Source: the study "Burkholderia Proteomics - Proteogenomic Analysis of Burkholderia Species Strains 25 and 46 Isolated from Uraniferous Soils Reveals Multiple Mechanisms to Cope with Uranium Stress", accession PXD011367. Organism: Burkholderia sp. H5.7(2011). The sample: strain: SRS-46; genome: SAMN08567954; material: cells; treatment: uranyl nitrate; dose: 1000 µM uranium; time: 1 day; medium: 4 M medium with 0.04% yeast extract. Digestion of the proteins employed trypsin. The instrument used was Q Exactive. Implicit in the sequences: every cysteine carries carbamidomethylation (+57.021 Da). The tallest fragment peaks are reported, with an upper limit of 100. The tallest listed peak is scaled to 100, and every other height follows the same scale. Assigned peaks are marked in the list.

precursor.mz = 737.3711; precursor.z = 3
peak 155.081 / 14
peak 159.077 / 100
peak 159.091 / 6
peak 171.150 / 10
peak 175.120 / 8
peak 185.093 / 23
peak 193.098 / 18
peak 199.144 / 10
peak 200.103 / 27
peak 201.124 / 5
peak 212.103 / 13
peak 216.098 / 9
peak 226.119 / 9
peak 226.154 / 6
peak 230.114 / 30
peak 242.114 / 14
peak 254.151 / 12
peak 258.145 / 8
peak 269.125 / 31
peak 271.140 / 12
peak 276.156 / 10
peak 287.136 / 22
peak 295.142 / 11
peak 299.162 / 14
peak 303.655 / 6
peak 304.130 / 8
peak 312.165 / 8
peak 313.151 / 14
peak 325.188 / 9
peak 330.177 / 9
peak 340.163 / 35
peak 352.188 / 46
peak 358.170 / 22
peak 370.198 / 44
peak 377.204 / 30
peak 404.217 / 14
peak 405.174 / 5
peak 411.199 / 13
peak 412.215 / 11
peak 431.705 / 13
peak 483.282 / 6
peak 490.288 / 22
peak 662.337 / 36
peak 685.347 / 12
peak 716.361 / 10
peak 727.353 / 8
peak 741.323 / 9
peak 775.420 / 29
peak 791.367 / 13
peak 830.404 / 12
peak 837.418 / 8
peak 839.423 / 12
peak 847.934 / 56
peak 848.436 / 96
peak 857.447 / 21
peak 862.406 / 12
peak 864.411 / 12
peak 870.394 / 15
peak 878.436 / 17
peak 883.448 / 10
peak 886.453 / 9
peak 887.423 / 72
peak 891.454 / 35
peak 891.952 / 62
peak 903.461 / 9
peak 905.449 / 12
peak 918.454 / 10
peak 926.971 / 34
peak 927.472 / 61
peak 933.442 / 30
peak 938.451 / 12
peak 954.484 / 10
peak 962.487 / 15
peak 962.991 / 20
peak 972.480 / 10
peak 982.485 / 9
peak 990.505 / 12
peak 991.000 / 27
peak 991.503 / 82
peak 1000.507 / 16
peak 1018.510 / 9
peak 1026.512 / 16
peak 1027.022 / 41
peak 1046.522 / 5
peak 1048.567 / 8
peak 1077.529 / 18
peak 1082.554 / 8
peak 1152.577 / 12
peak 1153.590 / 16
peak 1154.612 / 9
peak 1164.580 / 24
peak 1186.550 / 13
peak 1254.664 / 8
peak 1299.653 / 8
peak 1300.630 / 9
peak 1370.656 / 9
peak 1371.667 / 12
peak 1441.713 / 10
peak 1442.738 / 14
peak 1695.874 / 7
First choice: no reliable match
Observed mass: 2209.091 Da